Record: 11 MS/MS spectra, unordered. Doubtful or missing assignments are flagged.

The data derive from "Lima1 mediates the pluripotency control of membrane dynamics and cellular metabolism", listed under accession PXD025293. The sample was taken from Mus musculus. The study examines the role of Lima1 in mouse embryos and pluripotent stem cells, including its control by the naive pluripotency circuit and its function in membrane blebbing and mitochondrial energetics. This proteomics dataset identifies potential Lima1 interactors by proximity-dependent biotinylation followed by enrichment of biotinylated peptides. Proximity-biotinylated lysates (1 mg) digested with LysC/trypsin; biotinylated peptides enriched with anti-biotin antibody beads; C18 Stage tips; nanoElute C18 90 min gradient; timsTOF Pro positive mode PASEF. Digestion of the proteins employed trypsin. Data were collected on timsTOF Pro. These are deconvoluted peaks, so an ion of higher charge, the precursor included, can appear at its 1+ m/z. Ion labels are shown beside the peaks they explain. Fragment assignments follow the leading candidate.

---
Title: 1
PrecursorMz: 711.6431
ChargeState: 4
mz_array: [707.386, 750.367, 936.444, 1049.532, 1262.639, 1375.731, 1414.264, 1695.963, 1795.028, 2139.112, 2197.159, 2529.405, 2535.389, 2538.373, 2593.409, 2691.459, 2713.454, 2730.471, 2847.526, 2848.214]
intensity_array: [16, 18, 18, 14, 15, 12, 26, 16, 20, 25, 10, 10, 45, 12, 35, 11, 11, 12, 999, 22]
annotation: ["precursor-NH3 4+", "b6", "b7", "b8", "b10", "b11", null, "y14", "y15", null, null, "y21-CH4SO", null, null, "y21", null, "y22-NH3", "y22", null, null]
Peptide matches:
* LHSFQHWLVNLIIKQM(ox)MLIHTPK (20%)
* LHSFQHWLVNLIIKQMM(ox)LIHTPK (20%)
Localization is not certain.

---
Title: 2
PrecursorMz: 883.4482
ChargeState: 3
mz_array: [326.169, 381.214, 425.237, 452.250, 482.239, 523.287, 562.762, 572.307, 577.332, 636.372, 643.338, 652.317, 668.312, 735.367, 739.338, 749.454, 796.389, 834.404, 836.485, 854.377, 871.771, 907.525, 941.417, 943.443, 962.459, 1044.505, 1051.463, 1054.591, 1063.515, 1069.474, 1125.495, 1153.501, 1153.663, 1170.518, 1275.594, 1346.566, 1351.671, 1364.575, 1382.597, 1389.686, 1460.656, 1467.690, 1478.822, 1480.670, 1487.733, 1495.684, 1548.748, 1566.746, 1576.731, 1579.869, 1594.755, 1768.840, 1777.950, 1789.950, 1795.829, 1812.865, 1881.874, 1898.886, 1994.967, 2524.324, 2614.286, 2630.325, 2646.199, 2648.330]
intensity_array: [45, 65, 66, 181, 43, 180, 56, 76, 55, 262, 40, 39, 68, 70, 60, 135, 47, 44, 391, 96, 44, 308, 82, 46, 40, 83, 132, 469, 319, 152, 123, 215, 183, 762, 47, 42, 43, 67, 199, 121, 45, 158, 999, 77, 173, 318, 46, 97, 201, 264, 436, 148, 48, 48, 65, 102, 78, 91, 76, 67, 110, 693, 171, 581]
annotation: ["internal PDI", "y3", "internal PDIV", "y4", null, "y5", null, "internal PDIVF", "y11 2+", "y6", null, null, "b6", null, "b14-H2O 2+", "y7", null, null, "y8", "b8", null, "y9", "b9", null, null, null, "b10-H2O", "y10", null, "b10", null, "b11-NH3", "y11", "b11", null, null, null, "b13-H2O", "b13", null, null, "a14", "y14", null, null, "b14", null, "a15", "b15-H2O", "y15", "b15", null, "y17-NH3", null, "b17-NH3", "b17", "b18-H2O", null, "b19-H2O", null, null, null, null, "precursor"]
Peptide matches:
* GIH(ox)C(cam)AIDASQTPDIVFASILAAFSK (70%)

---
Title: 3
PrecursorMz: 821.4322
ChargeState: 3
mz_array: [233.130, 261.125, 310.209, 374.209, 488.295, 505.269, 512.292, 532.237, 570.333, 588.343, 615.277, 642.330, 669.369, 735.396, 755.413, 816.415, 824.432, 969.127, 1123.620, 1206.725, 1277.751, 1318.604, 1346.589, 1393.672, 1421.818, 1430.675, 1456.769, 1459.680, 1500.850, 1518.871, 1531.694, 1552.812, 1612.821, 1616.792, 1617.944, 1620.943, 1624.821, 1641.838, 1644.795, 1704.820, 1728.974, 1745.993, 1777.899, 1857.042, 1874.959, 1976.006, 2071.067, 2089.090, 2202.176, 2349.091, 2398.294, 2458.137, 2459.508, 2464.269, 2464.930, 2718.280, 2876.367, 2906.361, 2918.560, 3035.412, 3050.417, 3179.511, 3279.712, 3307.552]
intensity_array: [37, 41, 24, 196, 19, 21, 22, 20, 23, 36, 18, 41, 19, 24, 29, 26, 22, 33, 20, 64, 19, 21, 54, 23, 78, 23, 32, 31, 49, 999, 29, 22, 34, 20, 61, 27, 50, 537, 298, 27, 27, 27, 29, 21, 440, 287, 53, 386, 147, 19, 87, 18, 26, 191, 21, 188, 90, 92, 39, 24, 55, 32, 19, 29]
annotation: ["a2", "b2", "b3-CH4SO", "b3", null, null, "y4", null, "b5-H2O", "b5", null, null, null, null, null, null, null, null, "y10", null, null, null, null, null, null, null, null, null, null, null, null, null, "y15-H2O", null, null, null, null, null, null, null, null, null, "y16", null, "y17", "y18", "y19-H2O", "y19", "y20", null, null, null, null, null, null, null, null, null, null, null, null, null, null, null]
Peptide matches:
* M(ox)LILTPFQGQGHGAQLLETVHR (90%)
Explained intensity: 32%
Termini: one end was not made by the enzyme

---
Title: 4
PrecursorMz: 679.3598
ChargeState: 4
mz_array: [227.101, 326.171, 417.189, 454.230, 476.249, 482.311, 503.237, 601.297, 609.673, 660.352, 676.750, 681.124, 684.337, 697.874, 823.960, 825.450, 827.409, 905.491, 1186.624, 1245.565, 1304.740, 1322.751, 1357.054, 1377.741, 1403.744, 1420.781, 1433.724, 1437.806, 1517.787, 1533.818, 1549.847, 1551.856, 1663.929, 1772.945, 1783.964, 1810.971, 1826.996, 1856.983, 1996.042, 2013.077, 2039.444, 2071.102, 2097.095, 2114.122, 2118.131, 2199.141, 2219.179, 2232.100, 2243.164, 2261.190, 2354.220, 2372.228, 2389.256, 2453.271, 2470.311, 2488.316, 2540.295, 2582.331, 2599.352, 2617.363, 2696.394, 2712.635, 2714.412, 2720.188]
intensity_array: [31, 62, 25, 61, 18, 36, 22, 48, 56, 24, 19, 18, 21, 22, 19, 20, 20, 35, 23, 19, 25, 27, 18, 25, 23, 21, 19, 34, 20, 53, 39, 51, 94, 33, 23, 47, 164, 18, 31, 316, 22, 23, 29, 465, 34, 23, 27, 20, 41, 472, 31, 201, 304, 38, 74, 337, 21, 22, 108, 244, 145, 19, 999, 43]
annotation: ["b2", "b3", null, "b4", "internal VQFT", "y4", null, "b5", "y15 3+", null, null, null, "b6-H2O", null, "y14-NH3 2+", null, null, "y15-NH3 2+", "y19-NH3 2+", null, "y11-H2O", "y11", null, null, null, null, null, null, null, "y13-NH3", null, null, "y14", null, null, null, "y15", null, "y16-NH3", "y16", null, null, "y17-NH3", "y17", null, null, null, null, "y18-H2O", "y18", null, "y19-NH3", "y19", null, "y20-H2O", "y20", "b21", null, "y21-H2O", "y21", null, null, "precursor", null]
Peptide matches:
* PEVQFTWYINNEQVRTARPPLR (99%)
Explained intensity: 81%
Termini: one end was not made by the enzyme

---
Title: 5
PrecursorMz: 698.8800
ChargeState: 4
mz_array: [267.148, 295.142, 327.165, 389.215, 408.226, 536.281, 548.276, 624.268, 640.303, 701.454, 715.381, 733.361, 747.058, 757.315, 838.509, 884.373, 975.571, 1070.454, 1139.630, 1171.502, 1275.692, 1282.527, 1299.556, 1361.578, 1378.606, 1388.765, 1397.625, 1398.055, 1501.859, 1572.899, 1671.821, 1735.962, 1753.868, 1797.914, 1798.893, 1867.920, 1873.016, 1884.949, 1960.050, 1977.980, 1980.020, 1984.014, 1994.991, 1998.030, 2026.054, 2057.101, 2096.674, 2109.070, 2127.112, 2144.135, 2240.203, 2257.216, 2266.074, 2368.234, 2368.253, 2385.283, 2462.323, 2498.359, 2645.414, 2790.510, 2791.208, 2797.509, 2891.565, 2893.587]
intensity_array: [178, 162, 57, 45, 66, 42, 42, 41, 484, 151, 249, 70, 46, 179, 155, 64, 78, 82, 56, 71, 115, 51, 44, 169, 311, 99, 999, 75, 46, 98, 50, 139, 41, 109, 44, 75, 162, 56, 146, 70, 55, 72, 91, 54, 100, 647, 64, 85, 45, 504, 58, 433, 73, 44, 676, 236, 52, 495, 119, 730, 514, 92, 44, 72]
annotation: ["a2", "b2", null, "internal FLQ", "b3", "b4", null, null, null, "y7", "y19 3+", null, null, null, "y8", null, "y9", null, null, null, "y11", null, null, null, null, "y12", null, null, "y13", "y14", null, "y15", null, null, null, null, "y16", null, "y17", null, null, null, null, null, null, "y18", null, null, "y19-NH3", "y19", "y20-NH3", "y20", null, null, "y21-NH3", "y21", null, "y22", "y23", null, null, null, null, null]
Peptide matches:
* FFLQLSPSHYALLHYHHGAVTLLK (99%)
Explained intensity: 49%
Termini: one end was not made by the enzyme

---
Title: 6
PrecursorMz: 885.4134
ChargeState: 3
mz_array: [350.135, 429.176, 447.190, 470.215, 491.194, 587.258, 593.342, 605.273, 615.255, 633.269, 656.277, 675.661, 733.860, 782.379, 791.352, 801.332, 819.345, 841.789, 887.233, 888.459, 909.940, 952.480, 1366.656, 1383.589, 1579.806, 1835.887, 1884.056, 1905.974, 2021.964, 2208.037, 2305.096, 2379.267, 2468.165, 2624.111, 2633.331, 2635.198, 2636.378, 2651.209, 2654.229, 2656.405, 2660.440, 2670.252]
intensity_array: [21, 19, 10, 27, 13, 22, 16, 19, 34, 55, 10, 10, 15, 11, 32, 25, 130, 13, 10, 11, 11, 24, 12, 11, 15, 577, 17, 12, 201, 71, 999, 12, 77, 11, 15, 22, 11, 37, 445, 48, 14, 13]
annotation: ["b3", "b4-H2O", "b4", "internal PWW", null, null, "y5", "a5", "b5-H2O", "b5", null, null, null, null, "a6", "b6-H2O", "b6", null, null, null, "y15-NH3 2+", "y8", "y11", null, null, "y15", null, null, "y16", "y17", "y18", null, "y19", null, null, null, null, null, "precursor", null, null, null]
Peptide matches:
* EGYPWWPC(cam)LVYNHPFDGTFIR (90%)
Explained intensity: 89%
Termini: one end was not made by the enzyme

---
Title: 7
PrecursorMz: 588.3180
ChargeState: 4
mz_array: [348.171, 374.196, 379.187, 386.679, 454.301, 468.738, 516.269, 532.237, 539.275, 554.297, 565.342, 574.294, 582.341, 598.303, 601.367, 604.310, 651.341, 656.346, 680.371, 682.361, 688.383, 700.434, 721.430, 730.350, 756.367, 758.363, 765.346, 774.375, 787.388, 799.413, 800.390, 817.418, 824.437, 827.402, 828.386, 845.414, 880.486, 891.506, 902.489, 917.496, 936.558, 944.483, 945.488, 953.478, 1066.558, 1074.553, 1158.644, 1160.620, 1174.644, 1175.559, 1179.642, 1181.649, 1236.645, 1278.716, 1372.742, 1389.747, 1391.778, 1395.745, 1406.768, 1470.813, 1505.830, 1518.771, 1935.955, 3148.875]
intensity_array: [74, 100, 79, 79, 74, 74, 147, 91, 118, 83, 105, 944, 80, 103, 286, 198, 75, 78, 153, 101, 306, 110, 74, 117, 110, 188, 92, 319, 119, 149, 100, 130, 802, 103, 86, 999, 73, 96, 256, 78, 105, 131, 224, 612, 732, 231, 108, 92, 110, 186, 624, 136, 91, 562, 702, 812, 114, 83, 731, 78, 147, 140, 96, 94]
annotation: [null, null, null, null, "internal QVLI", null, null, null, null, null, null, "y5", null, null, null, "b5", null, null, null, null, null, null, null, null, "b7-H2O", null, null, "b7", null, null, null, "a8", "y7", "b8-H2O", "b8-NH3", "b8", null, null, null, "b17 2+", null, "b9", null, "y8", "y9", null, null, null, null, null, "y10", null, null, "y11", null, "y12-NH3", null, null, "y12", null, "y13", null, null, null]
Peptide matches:
* KFDVNT(-h2o)SAVQVLIEHIGNLDR (50%)
* KFDVNTS(-h2o)AVQVLIEHIGNLDR (40%)
Localization is not certain.

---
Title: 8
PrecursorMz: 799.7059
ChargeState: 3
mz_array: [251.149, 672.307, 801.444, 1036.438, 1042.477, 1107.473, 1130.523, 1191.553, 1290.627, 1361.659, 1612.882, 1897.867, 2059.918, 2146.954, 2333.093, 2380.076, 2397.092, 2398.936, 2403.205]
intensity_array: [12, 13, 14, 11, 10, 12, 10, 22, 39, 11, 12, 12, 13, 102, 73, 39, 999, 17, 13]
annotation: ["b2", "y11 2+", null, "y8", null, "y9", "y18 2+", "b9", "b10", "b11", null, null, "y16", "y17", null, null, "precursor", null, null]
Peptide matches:
* HLSYYIYNHVAM(ox)WPEQSDK (85%)
Explained intensity: 87%
Termini: one end was not made by the enzyme

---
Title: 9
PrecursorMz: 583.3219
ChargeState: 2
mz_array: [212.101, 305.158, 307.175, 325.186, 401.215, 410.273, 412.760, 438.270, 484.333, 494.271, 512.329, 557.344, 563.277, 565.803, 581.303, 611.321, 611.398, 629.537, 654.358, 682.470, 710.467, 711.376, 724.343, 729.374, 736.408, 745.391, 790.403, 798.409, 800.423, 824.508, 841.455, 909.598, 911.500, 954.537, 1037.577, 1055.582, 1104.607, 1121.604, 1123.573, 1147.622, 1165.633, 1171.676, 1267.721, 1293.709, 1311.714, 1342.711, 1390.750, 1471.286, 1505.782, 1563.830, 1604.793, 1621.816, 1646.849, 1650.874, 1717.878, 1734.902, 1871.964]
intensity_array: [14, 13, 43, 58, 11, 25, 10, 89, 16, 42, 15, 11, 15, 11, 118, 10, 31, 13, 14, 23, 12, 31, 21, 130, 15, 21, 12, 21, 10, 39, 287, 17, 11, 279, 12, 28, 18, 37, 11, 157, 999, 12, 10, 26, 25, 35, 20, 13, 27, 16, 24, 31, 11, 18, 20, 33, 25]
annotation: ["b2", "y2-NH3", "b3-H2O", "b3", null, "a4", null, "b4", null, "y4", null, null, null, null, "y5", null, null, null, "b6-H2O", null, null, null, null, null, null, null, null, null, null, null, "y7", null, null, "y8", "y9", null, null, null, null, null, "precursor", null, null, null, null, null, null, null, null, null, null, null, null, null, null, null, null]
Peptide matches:
* QT(-h2o)LLFSATFR (85%)
Explained intensity: 64%

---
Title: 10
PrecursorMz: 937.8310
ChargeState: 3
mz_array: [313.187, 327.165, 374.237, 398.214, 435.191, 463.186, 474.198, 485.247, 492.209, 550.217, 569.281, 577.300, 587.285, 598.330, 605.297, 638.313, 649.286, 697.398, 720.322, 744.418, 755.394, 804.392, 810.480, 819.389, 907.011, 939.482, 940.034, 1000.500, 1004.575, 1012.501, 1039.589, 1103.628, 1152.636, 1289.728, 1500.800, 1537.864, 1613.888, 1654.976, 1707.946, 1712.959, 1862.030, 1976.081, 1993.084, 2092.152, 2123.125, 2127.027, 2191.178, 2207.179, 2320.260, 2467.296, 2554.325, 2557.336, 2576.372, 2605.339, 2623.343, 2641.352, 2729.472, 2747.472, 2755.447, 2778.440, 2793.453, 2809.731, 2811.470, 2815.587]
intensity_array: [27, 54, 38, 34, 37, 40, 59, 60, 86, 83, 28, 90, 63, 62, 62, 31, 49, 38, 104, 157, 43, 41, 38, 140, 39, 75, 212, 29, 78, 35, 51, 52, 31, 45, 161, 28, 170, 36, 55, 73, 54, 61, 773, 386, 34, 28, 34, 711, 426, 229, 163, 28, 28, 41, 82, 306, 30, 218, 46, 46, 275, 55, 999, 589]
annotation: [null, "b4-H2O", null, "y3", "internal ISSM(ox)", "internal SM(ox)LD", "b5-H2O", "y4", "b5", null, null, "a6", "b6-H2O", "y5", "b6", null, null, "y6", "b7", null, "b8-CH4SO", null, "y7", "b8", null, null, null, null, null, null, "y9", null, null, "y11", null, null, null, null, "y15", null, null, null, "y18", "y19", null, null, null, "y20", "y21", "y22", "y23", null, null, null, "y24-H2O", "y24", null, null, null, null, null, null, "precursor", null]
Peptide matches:
* GISSM(ox)LDVN(deam)GLFSLAHITQLVLSHNK (60%)

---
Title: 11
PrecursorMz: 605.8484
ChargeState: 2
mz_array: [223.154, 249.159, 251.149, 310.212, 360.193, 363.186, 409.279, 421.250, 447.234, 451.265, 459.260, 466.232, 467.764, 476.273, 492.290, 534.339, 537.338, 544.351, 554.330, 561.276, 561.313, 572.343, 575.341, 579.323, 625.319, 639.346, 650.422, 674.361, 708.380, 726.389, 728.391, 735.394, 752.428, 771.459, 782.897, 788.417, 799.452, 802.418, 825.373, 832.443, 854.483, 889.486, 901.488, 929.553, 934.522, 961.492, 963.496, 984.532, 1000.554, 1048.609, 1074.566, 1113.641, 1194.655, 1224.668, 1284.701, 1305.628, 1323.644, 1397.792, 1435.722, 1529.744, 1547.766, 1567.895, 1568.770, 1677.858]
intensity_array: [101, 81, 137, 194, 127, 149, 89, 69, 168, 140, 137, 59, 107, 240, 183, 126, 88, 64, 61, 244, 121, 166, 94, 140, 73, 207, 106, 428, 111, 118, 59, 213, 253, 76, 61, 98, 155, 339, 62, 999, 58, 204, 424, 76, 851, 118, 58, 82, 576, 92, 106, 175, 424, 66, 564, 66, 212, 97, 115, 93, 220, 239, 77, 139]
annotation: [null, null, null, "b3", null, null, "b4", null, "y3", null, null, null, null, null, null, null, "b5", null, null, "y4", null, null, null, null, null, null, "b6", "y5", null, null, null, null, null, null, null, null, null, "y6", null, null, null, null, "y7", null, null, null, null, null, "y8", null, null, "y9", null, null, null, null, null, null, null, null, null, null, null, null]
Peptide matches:
* PLVVQLNWNK (99%)
Explained intensity: 24%